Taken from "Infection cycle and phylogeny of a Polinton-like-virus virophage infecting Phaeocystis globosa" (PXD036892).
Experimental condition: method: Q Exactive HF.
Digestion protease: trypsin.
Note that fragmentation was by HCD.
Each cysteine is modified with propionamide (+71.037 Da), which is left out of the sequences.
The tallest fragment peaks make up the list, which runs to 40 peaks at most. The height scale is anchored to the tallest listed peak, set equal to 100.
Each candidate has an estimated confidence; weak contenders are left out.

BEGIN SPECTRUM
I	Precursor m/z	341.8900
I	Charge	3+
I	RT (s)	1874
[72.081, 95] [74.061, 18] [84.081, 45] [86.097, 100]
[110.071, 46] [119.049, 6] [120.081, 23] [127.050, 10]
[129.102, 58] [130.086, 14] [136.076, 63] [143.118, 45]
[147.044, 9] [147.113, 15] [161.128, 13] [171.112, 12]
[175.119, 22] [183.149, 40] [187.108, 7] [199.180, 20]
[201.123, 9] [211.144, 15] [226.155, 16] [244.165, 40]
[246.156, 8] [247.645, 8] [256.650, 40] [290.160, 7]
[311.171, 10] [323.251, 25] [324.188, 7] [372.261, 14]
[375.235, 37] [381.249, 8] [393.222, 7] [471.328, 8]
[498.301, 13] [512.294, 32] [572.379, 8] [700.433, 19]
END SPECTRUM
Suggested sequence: PLLGATVKPK, 99%
Modified residues: none | Molecular formula: C48H86N12O12 | Monoisotopic mass: 1022.6488 Da | Precursor mass error: -0.6 ppm | Matched intensity: 52% | Bond coverage: 8 of 9 | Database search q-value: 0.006
Peak assignments: 72.081 imm. V; 74.061 y1++; 84.081 imm. K-NH3; 86.097 imm. L/I; 129.102 y1-H2O; 130.086 y1-NH3; 147.113 y1; 183.149 a2; 211.144 b2; 226.155 y2-H2O; 244.165 y2; 372.261 y3; 381.249 b4; 471.328 y4; 572.379 y5; 700.433 y7